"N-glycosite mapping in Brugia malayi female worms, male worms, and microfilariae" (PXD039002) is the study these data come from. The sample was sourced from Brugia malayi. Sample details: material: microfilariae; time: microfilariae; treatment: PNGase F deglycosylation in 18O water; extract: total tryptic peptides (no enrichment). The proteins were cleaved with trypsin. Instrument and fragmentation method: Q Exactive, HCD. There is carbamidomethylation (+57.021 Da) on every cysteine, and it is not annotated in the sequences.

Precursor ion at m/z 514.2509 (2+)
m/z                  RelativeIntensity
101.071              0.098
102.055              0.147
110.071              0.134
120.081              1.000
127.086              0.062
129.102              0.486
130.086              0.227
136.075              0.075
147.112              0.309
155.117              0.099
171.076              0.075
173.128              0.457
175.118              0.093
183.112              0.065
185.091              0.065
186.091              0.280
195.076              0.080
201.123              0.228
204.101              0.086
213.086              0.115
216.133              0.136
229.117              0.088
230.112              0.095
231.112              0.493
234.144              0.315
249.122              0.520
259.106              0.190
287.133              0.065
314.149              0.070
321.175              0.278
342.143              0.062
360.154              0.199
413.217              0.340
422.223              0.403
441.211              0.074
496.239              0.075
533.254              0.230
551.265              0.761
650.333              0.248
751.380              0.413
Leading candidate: EFTVETSSK (confident, 99%)
Formula: C44H70N10O18 | Monoisotopic mass: 1026.4870 Da | Explained intensity: 73% | Precursor neutral mass: 1026.487 Da | Order not shown by the fragments: E1-F2
Assigned peaks: 147.112: y1+ | 234.144: y2+ | 321.175: y3+ | 422.223: y4+ | 551.265: y5+ | 650.333: y6+ | 751.380: y7+ | 129.102: y1-H2O+ | 130.086: y1-NH3+ | 216.133: y2-H2O+ | 533.254: y5-H2O+ | 441.211: y8-NH3++ | 259.106: b2-H2O+ | 360.154: b3-H2O+ | 102.055: a1+ | 249.122: a2+ | 173.128: internal TV-CO | 183.112: internal TV-H2O | 201.123: internal TV | 229.117: internal VE | 120.081: imm. F